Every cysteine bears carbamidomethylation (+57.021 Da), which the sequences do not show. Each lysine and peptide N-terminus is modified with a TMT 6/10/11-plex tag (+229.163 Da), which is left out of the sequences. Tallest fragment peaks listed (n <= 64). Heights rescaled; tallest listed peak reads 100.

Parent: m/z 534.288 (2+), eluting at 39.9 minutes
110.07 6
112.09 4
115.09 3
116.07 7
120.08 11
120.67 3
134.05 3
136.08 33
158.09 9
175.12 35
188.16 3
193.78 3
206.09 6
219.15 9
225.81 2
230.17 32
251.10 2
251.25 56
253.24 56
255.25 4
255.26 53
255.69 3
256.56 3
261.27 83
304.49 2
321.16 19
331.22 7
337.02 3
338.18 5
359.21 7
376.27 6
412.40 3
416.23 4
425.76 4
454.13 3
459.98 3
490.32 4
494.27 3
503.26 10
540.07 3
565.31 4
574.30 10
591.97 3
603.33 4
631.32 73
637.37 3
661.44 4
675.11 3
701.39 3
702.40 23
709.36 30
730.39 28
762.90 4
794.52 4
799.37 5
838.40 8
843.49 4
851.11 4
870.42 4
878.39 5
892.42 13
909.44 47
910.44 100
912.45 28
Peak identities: 175.12 is y1 +R, 338.18 is y2 +Y, 494.27 is y4 +GV, 565.31 is y5 +A, 709.36 is y7 +GS, 359.21 is b1 +E, 416.23 is b2 +G, 503.26 is b3 +S, 574.30 is b4 +A, 631.32 is b5 +G, 730.39 is b6 +V, 158.09 is y1-17, 321.16 is y2-17, 331.22 is a1, 603.33 is a5, 702.40 is a6, 112.09 is imm. R-17, 136.08 is imm. Y, 230.17 is tag ion
Match: EGSAGVYR
Assignment confidence: 99%
Alternatives: none in contention
Formula: C43[13C]4H75N12[15N]O15; Calculated mass: 1066.5610 Da; Backbone bonds with an ion: 7 of 7; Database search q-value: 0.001; Species: Mytilus galloprovincialis

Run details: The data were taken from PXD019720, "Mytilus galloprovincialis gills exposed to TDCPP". In terms of species, the sample is from Mytilus galloprovincialis. Recorded for this sample: run type: fraction series; material: gills; mixed conditions: control, solvent control (acetone) and TDCPP 10 µg/L at 7 and 28 days; extract: high pH reversed-phase peptide fraction; fraction: fraction 2. For digestion, trypsin was used. Instrument for these spectra: LTQ Orbitrap Elite.